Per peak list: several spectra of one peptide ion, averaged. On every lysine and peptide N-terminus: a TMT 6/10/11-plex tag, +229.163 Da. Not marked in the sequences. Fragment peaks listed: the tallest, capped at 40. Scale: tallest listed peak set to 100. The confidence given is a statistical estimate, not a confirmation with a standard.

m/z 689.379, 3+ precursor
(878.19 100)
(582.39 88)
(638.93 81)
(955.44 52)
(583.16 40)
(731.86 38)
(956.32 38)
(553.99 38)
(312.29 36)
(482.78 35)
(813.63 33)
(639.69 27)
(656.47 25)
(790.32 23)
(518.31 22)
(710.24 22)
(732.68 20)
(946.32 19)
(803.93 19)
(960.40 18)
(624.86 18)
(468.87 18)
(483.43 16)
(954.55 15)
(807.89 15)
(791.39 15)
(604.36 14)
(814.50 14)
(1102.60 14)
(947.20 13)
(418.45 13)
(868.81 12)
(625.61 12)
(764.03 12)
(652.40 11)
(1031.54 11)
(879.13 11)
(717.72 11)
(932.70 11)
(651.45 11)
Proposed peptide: TKFEAAGIWYEHR (confidence 99%)
PTMs: only the fixed ones
Molecular formula: C91[13C]8H146N22[15N]2O24
Backbone bonds with an ion: 9 of 12
Peak annotations:
(878.19 100) b11++
(582.39 88) b7++
(638.93 81) b8++
(955.44 52) n/a
(583.16 40) n/a
(731.86 38) b9++
(956.32 38) n/a
(553.99 38) b6++
(312.29 36) y2
(482.78 35) b4++
(813.63 33) b10++
(639.69 27) n/a
(656.47 25) n/a
(790.32 23) y5
(518.31 22) b5++
(710.24 22) n/a
(732.68 20) n/a
(946.32 19) n/a
(803.93 19) n/a
(960.40 18) y7
(624.86 18) n/a
(468.87 18) n/a
(483.43 16) n/a
(954.55 15) n/a
(807.89 15) n/a
(791.39 15) y5 iso1
(604.36 14) y4
(814.50 14) n/a
(1102.60 14) y9
(947.20 13) n/a
(418.45 13) b3++
(868.81 12) y12++ or b11-H2O++
(625.61 12) n/a
(764.03 12) n/a
(652.40 11) n/a
(1031.54 11) y8
(879.13 11) n/a
(717.72 11) n/a
(932.70 11) n/a
(651.45 11) n/a

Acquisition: The sample under study is from Zea mays. Frag. method: CID. MS2 resolution: low (0.5 m/z tolerance).